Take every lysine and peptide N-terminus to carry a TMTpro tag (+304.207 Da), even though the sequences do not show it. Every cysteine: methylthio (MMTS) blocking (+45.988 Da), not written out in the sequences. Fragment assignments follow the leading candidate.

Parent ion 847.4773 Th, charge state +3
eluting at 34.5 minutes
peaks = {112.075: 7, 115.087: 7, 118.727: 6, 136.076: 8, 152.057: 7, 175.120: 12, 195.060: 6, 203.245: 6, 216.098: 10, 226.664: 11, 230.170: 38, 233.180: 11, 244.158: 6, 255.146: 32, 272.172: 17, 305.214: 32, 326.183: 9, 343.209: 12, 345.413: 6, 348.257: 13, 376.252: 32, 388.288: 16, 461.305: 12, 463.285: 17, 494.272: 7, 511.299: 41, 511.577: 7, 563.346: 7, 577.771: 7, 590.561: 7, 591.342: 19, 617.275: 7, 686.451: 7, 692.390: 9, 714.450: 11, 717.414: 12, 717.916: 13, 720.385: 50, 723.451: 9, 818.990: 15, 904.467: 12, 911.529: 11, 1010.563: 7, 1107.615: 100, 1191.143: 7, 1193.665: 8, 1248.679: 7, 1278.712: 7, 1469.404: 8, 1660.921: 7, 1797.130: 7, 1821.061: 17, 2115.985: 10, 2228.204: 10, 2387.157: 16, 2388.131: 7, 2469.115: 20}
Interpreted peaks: y11 at 1107.615, b4 at 720.385, y5 at 511.299, cleaved tag at 305.214, b1 at 376.252, y2-17 at 255.146, b3 at 591.342, y15 at 1821.061, b2 at 463.285, y2 at 272.172, y13^2 at 818.990, b8^2 13C at 717.916, a1 at 348.257, y3 at 343.209, y1 at 175.120, b8^2 at 717.414, b6 at 904.467, PSPK internal at 714.450, SQ internal at 216.098, y3-17 at 326.183, a4 at 692.390, y7 at 723.451, a3 at 563.346, y10 at 1010.563, y5-17 at 494.272
Sequences that fit:
* ASQEPSPKPGTEVIPAAPR: 0.99
Molecular formula: C100[13C]14H188N26[15N]4O34; Precursor mass error: -6.1 ppm; Matched intensity: 63%; Bond coverage: 12 of 18; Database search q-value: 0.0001; Taxon: Homo sapiens; Neutral mass: 2539.410 Da; Residues whose order the peaks leave open: P5-S6, P7-K8, G10-E12, V13-I14, P15-A16

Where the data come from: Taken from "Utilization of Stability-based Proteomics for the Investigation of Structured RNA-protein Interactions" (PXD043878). Biological source: Homo sapiens. Conditions of this sample: strain: LNCaP; material: nuclear lysate. Digested with trypsin. Instrument: Orbitrap Exploris 480 (fragmentation by HCD).